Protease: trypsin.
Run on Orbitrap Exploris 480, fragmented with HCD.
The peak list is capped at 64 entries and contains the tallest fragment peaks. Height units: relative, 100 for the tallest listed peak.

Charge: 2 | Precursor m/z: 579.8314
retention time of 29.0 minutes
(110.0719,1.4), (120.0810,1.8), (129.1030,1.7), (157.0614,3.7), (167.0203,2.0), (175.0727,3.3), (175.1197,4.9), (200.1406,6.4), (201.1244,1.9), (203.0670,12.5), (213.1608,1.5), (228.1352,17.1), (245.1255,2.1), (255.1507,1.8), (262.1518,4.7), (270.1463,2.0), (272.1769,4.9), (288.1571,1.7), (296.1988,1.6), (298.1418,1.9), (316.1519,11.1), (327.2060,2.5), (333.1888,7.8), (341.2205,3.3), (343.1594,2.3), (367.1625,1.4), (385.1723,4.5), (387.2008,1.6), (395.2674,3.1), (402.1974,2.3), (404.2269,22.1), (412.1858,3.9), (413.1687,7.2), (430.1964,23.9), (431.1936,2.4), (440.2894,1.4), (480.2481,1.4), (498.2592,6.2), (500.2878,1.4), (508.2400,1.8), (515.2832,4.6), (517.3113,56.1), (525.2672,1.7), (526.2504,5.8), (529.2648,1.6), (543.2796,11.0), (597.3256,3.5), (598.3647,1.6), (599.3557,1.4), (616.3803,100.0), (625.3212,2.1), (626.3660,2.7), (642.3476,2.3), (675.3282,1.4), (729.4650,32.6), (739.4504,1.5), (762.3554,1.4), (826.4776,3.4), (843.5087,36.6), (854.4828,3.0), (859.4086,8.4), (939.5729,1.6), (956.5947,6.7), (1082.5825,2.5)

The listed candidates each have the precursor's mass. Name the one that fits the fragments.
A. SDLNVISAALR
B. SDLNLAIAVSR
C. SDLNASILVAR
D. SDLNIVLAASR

D, which is SDLNIVLAASR. Matched fragment ions of the b and y series: 10 for A, 10 for B, 7 for C and 15 for D.

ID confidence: 99%
Matched peaks:
175.0727: a(2)
175.1197: y(1)
200.1406: internal LN-CO
203.0670: b(2)
213.1608: internal IV
228.1352: internal LN
245.1255: y(2)-NH3
262.1518: y(2)
288.1571: a(3)
298.1418: b(3)-H2O
316.1519: b(3)
327.2060: internal NIV
333.1888: y(3)
341.2205: internal LNI
387.2008: y(4)-NH3
402.1974: a(4)
404.2269: y(4)
412.1858: b(4)-H2O
413.1687: b(4)-NH3
430.1964: b(4)
440.2894: internal LNIV
500.2878: y(5)-NH3
515.2832: a(5)
517.3113: y(5)
525.2672: b(5)-H2O
526.2504: b(5)-NH3
543.2796: b(5)
598.3647: y(6)-H2O
599.3557: y(6)-NH3
616.3803: y(6)
625.3212: b(6)-NH3
642.3476: b(6)
729.4650: y(7)
826.4776: b(8)
843.5087: y(8)
939.5729: y(9)-NH3
956.5947: y(9)